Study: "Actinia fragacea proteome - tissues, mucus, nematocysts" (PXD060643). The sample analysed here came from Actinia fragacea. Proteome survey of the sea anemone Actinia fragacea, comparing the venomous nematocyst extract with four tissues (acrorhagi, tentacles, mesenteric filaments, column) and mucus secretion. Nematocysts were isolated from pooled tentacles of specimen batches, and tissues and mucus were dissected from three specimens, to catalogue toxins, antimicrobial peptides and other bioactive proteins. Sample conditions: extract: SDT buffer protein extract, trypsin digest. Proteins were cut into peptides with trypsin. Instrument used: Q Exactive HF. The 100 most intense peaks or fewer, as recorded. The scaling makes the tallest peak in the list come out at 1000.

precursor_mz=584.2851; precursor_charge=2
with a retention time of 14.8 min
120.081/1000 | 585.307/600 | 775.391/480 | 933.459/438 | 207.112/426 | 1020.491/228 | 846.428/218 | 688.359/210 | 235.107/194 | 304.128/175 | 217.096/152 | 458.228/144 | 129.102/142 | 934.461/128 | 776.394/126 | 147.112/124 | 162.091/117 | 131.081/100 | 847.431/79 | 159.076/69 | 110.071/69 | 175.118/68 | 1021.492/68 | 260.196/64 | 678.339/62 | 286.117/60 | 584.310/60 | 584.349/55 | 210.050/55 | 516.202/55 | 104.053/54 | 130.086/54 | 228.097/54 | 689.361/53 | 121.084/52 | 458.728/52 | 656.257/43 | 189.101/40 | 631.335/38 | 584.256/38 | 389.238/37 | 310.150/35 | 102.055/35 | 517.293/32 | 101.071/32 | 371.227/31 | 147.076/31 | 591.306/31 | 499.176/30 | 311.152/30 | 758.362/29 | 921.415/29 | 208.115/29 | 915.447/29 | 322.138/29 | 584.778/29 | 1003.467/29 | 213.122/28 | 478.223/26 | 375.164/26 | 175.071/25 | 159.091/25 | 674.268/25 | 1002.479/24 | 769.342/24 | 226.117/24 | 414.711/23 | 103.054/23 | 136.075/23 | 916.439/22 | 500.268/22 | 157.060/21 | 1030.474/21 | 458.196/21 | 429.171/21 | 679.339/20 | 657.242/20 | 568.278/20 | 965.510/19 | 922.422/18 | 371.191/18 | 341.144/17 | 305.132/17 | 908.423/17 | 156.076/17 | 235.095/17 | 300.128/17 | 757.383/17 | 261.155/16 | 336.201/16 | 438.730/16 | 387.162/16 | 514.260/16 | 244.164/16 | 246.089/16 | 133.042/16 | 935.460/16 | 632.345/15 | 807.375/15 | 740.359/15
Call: FSSASGNQEIK (99%)
Modifications: none
Precursor mass error: -1.0 ppm
Bond coverage: 10 of 10
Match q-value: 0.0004
Precursor neutral mass: 1166.556 Da
Specificity: one end was not made by the enzyme
Order not shown by the fragments: none
Peaks accounted for:
ion	m/z
y1	147.112
y2	260.196
y3	389.238
y4	517.293
y5	631.335
y6	688.359
y7	775.391
y8	846.428
y9	933.459
y10	1020.491
b2	235.107
b3	322.138
y1-18	129.102
y1-17	130.086
y3-18	371.227
y4-17	500.268
y7-18	757.383
y7-17	758.362
y8-18^2+	414.711
y9-18	915.447
y9-17	916.439
y9-18^2+	458.228
y10-18	1002.479
y10-17	1003.467
b2-18	217.096
b3-18	304.128
b4-18	375.164
a2	207.112
int SA-28	131.081
int SS-28	147.076
int SS-18	157.060
int SA	159.076
int SS	175.071
int GNQ	300.128
int QEI	371.191
int SGNQ	387.162
int GNQE	429.171
imm Q	101.071
imm E	102.055
imm F	120.081
imm F 13C	121.084
a2 13C	208.115
b3-18 13C	305.132
y9-18^2+ 13C	458.728
y6 13C	689.361
y7 13C	776.394
y8 13C	847.431
y9 13C	934.461
y9 13C2	935.460
y10 13C	1021.492